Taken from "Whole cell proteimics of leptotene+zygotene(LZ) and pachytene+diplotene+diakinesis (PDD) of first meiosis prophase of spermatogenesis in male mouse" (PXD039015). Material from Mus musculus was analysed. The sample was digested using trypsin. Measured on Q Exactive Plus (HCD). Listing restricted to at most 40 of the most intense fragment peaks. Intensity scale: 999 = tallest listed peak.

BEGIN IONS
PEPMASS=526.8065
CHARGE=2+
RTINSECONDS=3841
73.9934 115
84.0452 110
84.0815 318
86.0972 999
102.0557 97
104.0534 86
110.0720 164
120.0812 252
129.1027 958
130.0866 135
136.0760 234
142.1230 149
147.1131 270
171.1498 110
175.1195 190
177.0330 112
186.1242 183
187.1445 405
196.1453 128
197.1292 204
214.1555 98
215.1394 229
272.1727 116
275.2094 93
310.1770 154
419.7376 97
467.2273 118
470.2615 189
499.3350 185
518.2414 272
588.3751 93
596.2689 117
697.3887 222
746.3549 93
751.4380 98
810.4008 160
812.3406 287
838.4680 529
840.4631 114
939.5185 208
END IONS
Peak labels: 86.0972 (immonium L/I) | 129.1027 (y1-H2O) | 838.4680 (y7) | 187.1445 (a2) | 84.0815 (immonium K-NH3) | 147.1131 (y1) | 136.0760 (immonium Y) | 215.1394 (b2) | 939.5185 (y8) | 197.1292 (b2-H2O) | 470.2615 (y8^2) | 130.0866 (y1-NH3) | 84.0452 (immonium E-H2O) | 751.4380 (y6) | 102.0557 (immonium E) | 419.7376 (y7^2) | 588.3751 (y5) | 275.2094 (y2)
Peptide call: LTSYEALKK
Confidence: 99%
Monoisotopic mass: 1051.5914 Da
Mass error: +6.7 ppm
Intensity explained: 61%
Backbone bonds with an ion: 6 of 8
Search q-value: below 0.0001